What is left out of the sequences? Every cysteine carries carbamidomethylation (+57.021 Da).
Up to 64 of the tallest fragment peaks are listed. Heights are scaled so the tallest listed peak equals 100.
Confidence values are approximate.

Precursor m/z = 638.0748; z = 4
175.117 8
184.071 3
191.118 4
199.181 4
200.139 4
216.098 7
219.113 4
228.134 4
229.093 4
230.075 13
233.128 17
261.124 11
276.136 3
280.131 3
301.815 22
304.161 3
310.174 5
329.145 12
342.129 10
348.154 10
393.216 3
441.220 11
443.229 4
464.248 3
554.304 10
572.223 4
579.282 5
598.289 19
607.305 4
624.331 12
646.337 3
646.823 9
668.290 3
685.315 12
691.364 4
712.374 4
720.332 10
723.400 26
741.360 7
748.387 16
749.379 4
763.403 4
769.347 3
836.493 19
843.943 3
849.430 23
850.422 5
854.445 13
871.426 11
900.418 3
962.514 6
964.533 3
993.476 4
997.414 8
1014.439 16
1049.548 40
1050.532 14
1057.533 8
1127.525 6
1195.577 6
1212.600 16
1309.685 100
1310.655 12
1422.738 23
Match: NDVENLTNNIIPYSLTGHIHER
Posterior probability: 99%
Mass error: +1.2 ppm; Bond coverage: 18 of 21; Stretches of unproven order: N1-D2, E4-N5, T7-N8
Annotation:
175.117 8 y1
184.071 3 unknown
191.118 4 unknown
199.181 4 unknown
200.139 4 int NL-CO
216.098 7 int TN
219.113 4 unknown
228.134 4 int NL
229.093 4 int NN
230.075 13 b2
233.128 17 int PY-CO
261.124 11 int PY
276.136 3 unknown
280.131 3 unknown
301.815 22 unknown
304.161 3 y2
310.174 5 unknown
329.145 12 b3
342.129 10 unknown
348.154 10 int PYS
393.216 3 unknown
441.220 11 y3
443.229 4 unknown
464.248 3 unknown
554.304 10 y4
572.223 4 b5
579.282 5 unknown
598.289 19 y10-NH3^2
607.305 4 unknown
624.331 12 unknown
646.337 3 y11-H2O^2
646.823 9 y11-NH3^2
668.290 3 b6-NH3
685.315 12 b6
691.364 4 y5
712.374 4 unknown
720.332 10 unknown
723.400 26 unknown
741.360 7 unknown
748.387 16 y6
749.379 4 b20^3
763.403 4 unknown
769.347 3 b7-NH3
836.493 19 unknown
843.943 3 unknown
849.430 23 y7
850.422 5 parent^3
854.445 13 unknown
871.426 11 unknown
900.418 3 b8
962.514 6 y8
964.533 3 unknown
993.476 4 unknown
997.414 8 b9-NH3
1014.439 16 b9
1049.548 40 y9
1050.532 14 unknown
1057.533 8 unknown
1127.525 6 b10
1195.577 6 y10-NH3
1212.600 16 y10
1309.685 100 y11
1310.655 12 unknown
1422.738 23 y12

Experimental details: Organism of origin: Sordaria macrospora. The proteins had been digested by trypsin.